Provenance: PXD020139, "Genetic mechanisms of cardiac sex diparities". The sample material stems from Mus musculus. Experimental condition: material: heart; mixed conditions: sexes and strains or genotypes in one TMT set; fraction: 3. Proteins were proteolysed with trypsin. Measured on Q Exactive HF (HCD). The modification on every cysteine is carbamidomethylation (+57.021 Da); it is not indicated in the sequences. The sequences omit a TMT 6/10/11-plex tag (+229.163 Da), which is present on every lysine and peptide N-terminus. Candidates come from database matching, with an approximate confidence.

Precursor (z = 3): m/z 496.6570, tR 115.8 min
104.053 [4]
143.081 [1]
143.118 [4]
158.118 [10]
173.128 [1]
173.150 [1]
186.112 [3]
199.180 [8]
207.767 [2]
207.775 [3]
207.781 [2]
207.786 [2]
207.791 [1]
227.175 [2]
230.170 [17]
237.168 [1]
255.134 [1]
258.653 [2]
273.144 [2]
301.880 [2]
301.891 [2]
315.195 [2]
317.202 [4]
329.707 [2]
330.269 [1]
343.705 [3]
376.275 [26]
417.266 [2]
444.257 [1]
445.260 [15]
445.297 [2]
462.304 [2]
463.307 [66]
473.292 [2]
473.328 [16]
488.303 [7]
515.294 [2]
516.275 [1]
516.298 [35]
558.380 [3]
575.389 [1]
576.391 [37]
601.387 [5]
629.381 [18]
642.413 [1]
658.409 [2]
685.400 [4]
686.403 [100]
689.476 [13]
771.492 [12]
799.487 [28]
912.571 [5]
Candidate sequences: {"SQALGILLSK": "99%"}
Elemental formula: C62[13C]8H124N14[15N]2O18
Theoretical neutral mass: 1486.9489 Da
Mass error: +0.2 ppm
Share of listed intensity explained: 83%
Bond coverage: 9 of 9
Protein: Coiled-coil domain-containing protein 141 (Ccdc141, E9Q8Q6)
Position in protein: 310-319
Taxon: Mus musculus
Neutral mass: 1486.949 Da
Fragment matches: 376.275 (y1+), 463.307 (y2+), 576.391 (y3+), 689.476 (y4+), 317.202 (b1+), 445.260 (b2+), 516.298 (b3+), 629.381 (b4+), 686.403 (b5+), 799.487 (b6+), 912.571 (b7+), 445.297 (y2-H2O+), 558.380 (y3-H2O+), 417.266 (a2+), 488.303 (a3+), 601.387 (a4+), 658.409 (a5+), 771.492 (a6+), 199.180 (internal IL-CO), 227.175 (internal IL), 230.170 (cleaved tag)